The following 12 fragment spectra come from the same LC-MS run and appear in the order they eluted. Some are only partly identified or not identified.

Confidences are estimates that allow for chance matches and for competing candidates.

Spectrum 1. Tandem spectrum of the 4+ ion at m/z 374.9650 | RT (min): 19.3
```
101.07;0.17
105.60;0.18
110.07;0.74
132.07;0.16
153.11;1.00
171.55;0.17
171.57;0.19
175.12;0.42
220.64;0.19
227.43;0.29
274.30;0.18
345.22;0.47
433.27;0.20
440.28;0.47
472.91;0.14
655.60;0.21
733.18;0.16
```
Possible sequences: no reliable match

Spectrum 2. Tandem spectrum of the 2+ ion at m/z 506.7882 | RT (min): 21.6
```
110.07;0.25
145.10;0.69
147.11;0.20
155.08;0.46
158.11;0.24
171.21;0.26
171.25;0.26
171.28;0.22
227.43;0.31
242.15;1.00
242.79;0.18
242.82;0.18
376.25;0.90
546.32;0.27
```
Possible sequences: no peptide assigned

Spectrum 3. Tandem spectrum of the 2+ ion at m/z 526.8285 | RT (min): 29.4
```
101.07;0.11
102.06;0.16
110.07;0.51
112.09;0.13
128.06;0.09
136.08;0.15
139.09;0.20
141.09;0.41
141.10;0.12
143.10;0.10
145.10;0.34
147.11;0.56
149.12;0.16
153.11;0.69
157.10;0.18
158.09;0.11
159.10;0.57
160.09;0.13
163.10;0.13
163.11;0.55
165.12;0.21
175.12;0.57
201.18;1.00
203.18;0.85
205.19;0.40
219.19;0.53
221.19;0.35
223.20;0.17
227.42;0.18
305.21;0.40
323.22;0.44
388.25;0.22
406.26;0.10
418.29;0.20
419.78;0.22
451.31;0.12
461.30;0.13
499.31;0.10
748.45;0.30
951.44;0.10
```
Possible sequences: unidentified

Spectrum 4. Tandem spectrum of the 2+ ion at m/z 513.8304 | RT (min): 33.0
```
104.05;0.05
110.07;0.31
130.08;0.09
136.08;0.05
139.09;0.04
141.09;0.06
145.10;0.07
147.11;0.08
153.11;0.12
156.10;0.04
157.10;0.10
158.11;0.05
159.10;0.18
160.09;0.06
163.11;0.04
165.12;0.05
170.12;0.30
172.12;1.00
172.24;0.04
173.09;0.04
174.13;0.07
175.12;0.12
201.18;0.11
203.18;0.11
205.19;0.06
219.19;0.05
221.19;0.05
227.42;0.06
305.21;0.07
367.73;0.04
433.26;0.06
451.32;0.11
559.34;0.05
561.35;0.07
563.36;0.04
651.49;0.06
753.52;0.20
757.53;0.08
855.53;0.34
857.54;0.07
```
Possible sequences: unknown

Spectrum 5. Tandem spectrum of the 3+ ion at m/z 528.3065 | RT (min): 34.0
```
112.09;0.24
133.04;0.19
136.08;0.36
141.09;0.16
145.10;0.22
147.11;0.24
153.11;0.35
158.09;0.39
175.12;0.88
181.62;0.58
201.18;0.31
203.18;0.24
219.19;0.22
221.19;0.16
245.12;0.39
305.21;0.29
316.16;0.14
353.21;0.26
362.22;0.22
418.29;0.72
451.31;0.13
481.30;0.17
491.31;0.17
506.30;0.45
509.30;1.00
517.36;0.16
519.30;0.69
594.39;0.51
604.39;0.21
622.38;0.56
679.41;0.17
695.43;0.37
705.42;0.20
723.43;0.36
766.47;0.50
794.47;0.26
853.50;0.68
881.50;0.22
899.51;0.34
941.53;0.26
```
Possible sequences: none found

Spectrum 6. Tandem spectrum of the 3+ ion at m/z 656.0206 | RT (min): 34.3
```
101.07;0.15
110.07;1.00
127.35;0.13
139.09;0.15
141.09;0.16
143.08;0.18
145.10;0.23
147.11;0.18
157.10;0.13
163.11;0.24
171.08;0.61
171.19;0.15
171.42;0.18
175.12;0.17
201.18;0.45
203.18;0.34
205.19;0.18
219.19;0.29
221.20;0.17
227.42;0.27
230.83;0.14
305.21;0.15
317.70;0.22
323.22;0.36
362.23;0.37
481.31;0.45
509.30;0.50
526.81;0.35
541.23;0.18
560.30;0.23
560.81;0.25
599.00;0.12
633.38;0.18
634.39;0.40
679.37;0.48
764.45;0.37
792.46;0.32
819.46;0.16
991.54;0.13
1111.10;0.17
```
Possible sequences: no confident match

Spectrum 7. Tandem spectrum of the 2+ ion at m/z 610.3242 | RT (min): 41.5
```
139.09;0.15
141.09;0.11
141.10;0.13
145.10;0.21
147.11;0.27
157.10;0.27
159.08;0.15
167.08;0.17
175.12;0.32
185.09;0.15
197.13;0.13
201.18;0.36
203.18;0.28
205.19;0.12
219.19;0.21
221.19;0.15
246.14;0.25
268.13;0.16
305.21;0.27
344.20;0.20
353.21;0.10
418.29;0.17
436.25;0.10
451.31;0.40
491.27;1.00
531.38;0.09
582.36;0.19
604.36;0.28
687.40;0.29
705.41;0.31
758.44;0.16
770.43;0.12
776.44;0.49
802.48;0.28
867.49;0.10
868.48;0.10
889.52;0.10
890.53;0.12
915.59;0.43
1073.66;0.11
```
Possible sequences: none found

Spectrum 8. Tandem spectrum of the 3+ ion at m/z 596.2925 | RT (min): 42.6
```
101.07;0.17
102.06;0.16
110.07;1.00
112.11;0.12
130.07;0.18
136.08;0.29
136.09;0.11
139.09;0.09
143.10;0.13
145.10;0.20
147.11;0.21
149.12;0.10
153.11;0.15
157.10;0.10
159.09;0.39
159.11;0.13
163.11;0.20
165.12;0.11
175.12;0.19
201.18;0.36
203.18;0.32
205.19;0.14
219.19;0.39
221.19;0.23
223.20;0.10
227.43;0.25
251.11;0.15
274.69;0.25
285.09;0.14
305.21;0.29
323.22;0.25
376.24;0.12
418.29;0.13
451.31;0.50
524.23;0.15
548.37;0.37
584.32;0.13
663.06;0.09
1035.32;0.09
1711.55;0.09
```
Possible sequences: unidentified

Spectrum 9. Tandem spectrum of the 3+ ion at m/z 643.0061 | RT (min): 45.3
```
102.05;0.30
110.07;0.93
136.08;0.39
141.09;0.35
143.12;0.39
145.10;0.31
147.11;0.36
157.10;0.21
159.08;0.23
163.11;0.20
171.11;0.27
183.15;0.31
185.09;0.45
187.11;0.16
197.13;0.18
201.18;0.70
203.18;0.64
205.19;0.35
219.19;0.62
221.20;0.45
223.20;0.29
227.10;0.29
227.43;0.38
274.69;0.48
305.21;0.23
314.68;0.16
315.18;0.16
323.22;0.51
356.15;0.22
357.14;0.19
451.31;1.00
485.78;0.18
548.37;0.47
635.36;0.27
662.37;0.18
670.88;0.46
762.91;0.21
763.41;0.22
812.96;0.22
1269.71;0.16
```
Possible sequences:
  (+42.01)-AASTDVAGLEESFRK(+304.21) (favoured)
Explained peaks: 451.31: y1; 670.88: y9^2; 185.09: b2; 102.05: immonium E; 635.36: y8^2; 157.10: a2; 485.78: y5^2; 662.37: y9-NH3^2; 1269.71: y8

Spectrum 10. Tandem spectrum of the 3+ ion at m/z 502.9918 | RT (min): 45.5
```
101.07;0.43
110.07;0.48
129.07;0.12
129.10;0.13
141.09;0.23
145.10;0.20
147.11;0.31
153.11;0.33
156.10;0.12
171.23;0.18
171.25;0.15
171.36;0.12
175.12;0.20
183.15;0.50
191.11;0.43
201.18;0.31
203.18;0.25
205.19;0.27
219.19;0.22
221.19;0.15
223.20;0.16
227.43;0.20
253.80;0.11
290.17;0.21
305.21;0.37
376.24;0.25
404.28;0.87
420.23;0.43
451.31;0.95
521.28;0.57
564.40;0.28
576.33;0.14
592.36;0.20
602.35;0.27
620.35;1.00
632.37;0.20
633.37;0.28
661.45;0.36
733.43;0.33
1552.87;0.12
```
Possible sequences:
  (+304.21)-DTVILPIK(+304.21) (secure)
Explained peaks: 620.35: b3; 451.31: y1; 521.28: b2; 420.23: b1; 305.21: intact tag; 661.45: y3; 733.43: b4; 564.40: y2; 602.35: b3-H2O; 592.36: a3

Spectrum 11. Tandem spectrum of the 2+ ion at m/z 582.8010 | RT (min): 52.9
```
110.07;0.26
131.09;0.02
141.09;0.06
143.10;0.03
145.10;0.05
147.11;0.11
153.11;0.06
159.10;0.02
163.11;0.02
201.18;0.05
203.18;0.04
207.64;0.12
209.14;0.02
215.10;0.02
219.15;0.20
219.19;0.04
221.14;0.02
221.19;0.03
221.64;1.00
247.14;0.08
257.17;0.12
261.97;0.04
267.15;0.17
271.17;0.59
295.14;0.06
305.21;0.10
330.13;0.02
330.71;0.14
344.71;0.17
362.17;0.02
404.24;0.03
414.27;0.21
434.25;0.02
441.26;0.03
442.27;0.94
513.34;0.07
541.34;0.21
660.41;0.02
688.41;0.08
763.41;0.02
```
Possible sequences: no reliable match

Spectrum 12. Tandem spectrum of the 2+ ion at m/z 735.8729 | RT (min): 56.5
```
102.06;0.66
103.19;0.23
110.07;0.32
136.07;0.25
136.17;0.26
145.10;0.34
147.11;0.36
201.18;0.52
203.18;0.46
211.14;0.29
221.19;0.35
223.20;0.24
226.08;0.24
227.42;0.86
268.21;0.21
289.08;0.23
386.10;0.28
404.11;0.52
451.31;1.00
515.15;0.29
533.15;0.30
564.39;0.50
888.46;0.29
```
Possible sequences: unassigned

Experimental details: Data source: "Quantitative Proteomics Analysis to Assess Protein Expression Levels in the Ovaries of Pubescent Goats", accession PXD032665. The sample was obtained from Capra hircus. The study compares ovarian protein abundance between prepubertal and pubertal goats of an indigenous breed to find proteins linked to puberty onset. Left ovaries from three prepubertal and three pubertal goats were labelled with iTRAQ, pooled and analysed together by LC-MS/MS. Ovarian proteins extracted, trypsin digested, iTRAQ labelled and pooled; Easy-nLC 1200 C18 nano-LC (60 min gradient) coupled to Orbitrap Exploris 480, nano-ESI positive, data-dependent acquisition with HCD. The sample: strain: Anhui white goat; material: ovary; itraq mix: prepubertal and pubertal ovaries. Protein digestion was performed with trypsin.